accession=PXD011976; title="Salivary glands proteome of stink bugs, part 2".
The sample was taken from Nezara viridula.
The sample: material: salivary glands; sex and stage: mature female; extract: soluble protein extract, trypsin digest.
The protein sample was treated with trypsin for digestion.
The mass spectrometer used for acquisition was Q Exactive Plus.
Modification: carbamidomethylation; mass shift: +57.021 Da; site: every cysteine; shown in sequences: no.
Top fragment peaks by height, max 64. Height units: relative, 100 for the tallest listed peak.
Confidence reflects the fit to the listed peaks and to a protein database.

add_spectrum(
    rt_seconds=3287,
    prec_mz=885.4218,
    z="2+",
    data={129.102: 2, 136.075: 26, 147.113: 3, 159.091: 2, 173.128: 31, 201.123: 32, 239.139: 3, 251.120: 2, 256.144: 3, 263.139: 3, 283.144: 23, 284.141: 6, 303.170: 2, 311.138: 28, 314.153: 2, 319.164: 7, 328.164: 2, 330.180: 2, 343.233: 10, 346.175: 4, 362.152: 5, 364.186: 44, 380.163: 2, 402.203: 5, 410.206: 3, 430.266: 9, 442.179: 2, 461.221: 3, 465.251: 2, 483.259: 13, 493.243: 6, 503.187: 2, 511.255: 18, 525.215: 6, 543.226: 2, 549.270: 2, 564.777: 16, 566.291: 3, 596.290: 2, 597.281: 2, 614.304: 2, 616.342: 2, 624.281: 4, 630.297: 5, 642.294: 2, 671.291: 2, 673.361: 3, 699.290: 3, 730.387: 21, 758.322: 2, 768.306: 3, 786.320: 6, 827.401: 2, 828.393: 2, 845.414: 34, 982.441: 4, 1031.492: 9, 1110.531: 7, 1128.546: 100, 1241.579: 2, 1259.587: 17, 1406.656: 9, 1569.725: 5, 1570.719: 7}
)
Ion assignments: 147.11 [y1 +K] | 343.23 [y3 +PV] | 430.27 [y4 +S] | 616.34 [y5 +W] | 673.36 [y6 +G] | 730.39 [y7 +G] | 845.41 [y8 +N[Deamidated]] | 1031.49 [y9 +W] | 1128.55 [y10 +P] | 564.78 [y10++] | 1259.59 [y11 +M] | 630.30 [y11++] | 1406.66 [y12 +F] | 1569.73 [y13 +Y] | 201.12 [b2 +TV] | 364.19 [b3 +Y] | 511.26 [b4 +F] | 642.29 [b5 +M] | 129.10 [y1-H2O] | 827.40 [y8-H2O] | 828.39 [y8-NH3] | 1110.53 [y10-H2O] | 1241.58 [y11-H2O] | 346.18 [b3-H2O] | 493.24 [b4-H2O] | 624.28 [b5-H2O] | 173.13 [a2] | 483.26 [a4] | 614.30 [a5] | 256.14 [PW-CO internal] | 263.14 [VY internal] | 283.14 [YF-CO internal] | 284.14 [PW internal] | 311.14 [YF internal] | 410.21 [VYF internal] | 442.18 [YFM internal] | 699.29 [PWN[Deamidated]GGW internal] | 136.08 [immonium Y] | 159.09 [immonium W] | 1570.72 [y13 isotope]
Putative IDs:
1. TVYFMPWN[Deamidated]GGWSPVK (almost certain)
Elemental formula: C86H116N18O21S
Monoisotopic mass: 1768.8283 Da
Mass error: +0.4 ppm
Explained intensity: 88%
Bond coverage: 12 of 14